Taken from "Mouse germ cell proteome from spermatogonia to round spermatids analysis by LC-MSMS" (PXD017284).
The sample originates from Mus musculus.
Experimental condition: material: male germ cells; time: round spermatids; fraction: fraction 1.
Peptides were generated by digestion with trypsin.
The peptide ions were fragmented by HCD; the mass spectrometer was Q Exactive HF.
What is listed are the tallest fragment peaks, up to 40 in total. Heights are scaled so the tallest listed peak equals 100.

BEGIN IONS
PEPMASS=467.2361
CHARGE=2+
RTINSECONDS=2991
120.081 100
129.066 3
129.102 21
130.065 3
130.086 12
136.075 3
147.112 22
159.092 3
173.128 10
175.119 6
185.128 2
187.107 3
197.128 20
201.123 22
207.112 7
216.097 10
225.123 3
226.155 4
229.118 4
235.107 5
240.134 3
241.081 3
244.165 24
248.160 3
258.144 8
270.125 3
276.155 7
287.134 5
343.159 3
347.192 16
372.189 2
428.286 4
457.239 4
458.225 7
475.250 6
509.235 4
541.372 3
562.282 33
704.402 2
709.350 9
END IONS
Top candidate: (-17.03)-QLFSQAEK
Estimated confidence: confident, 99%
Other possibilities: none
Molecular formula: C42H64N10O14
Explained intensity: 70%
Source protein: Leucine zipper transcription factor-like protein 1 (Lztfl1, Q9JHQ5)
Location: 86-93
Protein's organism: Mus musculus
Precursor neutral mass: 932.458 Da
Order taken from the database: Q1-L2
Explained peaks:
mz,ion
147.112,y1 +K
276.155,y2 +E
347.192,y3 +A
475.250,y4 +Q
562.282,y5 +S
709.350,y6 +F
225.123,b2 +(-17.03)-QL
372.189,b3 +F
129.102,y1-H2O
130.086,y1-NH3
258.144,y2-H2O
457.239,y4-H2O
207.112,b2-H2O
197.128,a2
216.097,SQ internal
235.107,FS internal
287.134,SQA internal
120.081,Imm-F